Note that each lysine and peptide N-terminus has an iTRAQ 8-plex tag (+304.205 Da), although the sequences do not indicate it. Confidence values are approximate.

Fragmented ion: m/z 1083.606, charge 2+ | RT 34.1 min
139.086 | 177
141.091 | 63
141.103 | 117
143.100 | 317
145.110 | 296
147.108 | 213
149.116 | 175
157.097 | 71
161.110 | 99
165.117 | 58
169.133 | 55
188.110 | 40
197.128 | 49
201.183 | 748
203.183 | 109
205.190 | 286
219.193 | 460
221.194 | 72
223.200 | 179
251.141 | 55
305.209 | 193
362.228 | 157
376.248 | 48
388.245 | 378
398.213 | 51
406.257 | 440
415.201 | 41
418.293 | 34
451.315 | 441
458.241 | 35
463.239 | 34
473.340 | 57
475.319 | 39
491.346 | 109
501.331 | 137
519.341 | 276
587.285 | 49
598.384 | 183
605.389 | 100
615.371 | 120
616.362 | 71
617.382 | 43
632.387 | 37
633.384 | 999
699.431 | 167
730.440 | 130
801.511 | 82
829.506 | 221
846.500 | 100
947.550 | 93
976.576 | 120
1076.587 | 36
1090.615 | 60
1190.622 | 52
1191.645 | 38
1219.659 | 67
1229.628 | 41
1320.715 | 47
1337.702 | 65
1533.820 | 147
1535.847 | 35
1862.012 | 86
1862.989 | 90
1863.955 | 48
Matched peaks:
451.315,y1+ +K
598.384,y2+ +F
699.431,y3+ +T
846.500,y4+ +F
947.550,y5+ +T
1076.587,y6+ +E
1190.622,y7+ +N
1337.702,y8+ +F
1533.820,y10+ +PV
406.257,b1+ +T
519.341,b2+ +L
633.384,b3+ +N
730.440,b4+ +P
829.506,b5+ +V
976.576,b6+ +F
1090.615,b7+ +N
1219.659,b8+ +E
1320.715,b9+ +T
501.331,b2-H2O+
615.371,b3-H2O+
616.362,b3-NH3+
491.346,a2+
605.389,a3+
801.511,a5+
169.133,PV-CO internal
197.128,PV internal
458.241,NPVF internal
305.209,tag ion
Top hit: TLNPVFNETFTFK
Estimated probability: 99%
Chemical formula: C88[13C]14H156N22[15N]2O27
Backbone bonds with an ion: 12 of 12
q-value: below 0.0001
Measured neutral mass: 2165.197 Da

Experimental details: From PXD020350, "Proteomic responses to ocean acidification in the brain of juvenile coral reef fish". The sample was taken from Acanthochromis polyacanthus. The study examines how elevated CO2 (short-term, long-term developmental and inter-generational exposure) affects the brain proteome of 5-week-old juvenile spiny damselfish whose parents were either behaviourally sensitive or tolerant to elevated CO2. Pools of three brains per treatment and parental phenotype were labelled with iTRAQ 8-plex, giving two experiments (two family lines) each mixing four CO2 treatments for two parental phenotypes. The sample: material: whole brain; time: juvenile, 5 weeks old; extract: protein, tryptic peptides, SCX fractionated; mixed channels: control and elevated CO2 (short-term, long-term, inter-generational) for sensitive and tolerant parental phenotypes. Proteins were subjected to digestion with trypsin. The experiment used Q Exactive HF as its mass spectrometer.